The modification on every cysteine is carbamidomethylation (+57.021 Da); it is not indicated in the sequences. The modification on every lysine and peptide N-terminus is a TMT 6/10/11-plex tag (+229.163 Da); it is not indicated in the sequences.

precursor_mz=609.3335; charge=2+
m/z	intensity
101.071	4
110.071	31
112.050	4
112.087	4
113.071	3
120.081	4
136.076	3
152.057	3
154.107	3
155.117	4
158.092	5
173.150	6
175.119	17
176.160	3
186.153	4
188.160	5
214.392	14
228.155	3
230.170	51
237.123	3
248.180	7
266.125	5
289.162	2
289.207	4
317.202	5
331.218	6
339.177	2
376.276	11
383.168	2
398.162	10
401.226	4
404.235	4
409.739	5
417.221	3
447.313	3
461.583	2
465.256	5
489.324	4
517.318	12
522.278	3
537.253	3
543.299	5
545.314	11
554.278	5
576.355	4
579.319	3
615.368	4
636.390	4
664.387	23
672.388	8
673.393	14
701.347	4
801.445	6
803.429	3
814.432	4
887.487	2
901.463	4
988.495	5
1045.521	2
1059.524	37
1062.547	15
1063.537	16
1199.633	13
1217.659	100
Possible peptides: {"SSLFHQGGR": "99%"}
Chemical formula: C50[13C]4H85N16[15N]O15
Theoretical neutral mass: 1216.6516 Da
Share of listed intensity explained: 55%
Cleavages seen: 7 of 8
Protein match: Nucleoporin Nup43 (NUP43, Q8NFH3)
Neutral mass: 1216.652 Da
Residues the ladder does not order: none
Peak assignments: 101.071 = immonium Q | 110.071 = immonium H | 112.087 = immonium R-NH3 | 120.081 = immonium F | 158.092 = y(1)-NH3 | 175.119 = y(1) | 230.170 = whole tag | 289.162 = y(3) | 289.207 = a(1) | 317.202 = b(1) | 401.226 = b(5)++ | 404.235 = b(2) | 417.221 = y(4) | 465.256 = b(6)++ | 489.324 = a(3) | 517.318 = b(3) | 522.278 = b(8)++ | 537.253 = y(5)-NH3 | 554.278 = y(5) | 636.390 = a(4) | 664.387 = b(4) | 701.347 = y(6) | 801.445 = b(5) | 814.432 = y(7) | 901.463 = y(8) | 1217.659 = precursor

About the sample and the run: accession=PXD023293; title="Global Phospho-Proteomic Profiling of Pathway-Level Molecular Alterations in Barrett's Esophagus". This one is from Homo sapiens. Peptides were generated by digestion with trypsin. Recorded on Q Exactive HF-X. Fragment m/z values are singly charged equivalents where a charge could be assigned, and as recorded otherwise.